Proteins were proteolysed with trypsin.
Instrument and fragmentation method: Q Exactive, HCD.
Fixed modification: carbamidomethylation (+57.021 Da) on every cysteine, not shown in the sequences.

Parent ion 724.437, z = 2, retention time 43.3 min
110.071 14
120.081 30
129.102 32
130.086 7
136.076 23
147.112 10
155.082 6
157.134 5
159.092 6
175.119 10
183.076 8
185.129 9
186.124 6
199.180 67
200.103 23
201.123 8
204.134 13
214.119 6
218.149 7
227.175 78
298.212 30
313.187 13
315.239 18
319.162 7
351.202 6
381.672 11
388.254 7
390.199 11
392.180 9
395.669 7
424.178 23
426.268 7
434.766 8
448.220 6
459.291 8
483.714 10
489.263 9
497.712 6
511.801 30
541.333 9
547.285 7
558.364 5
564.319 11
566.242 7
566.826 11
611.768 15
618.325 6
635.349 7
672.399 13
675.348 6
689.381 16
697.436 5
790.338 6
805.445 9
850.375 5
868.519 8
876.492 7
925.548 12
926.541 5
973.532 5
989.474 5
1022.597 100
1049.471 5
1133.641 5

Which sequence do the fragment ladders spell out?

From precursor m/z 724.437 and charge 2+, the neutral mass comes to 1446.859 Da.

In the y series, reading runs from the C-terminus and begins at water plus a proton (19.018):
y1 147.112: +128.094 = K
y2 218.149: +71.037 = A
y4 388.254: +170.105 = a gap (could be A + V, or G + L/I, in either order)
y5 459.291: +71.037 = A
y6 558.364: +99.073 = V
y7 672.399: +114.035 = N
y9 868.519: +196.120 = a gap (could be P + V, in either order)
y10 925.548: +57.029 = G
y11 1022.597: +97.049 = P
The gap from the last y ion to the whole peptide (MH+) is 425.27, which corresponds to an unresolved gap

b ladder (N-terminus first), start = proton (1.007):
b2 227.175: +226.168 = a mass that would fit L/I + L/I
b3 298.212: +71.037 = A
b4 426.268: +128.056 = Q

What the steps support is [226.168 Da]AQPG[196.120 Da]NVA[170.105 Da]AK; they leave the rest open.

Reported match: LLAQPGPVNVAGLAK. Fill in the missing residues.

LL accounts for the 226.168 gap (calc. 226.168).
PV accounts for the 196.120 gap (calc. 196.121).
GL accounts for the 170.105 gap (calc. 170.106).
Whole peptide: calculated 1446.856 Da, measured 1446.859.

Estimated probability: 99%
Annotated peaks: 129.102 y1-H2O, 130.086 y1-NH3, 147.112 y1, 155.082 PG internal, 157.134 LA-CO internal, 185.129 LA internal, 186.124 VN-CO internal, 199.180 a2, 200.103 AQ internal, 201.123 y2-NH3, 214.119 VN internal, 218.149 y2, 227.175 b2, 298.212 b3, 313.187 LAQ internal, 351.202 PGPV internal, 388.254 y4, 426.268 b4, 434.766 y9++, 459.291 y5, 511.801 y11++, 541.333 y6-NH3, 558.364 y6, 672.399 y7, 868.519 y9, 925.548 y10, 1022.597 y11